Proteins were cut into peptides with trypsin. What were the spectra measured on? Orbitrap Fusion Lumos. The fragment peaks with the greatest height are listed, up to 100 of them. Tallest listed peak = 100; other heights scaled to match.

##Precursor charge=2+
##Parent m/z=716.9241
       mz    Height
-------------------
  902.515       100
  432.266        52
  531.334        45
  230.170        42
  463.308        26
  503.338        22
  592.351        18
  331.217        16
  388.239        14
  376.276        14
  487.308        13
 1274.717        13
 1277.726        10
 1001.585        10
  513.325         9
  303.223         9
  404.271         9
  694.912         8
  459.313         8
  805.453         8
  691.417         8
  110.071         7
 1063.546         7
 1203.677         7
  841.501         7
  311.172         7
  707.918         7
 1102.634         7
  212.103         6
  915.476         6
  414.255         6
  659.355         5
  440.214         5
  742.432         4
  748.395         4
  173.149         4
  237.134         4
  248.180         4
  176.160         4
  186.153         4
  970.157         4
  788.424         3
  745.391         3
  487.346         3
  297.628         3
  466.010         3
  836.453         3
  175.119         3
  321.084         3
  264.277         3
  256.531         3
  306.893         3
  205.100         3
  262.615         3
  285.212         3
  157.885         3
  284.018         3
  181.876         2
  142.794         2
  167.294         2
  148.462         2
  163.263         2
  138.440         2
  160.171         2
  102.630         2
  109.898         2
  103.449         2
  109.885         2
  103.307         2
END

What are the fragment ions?
m/z 902.52: y6
m/z 432.27: b2
m/z 531.33: b3
m/z 230.17: tag ion
m/z 463.31: y2
m/z 503.34: a3
m/z 592.35: y3
m/z 331.22: b1
m/z 376.28: y1
m/z 1001.59: y7
m/z 513.33: b3-H2O
m/z 303.22: a1
m/z 404.27: a2
m/z 691.42: y4
m/z 841.50: b6
m/z 311.17: int VPN
m/z 707.92: parent-H2O 2+
m/z 1102.63: y8
m/z 212.10: int PN
m/z 414.26: b2-H2O
m/z 440.21: int PNVE
m/z 742.43: b5

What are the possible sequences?
[TMT6plex]-TTVPNVESK[TMT6plex] [high, 99%]

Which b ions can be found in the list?
b1, b2, b3, b5 and b6.

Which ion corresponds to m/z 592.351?
Assignment for m/z 592.351: y3, i.e. the last 3 residues (ESK), charge 1+.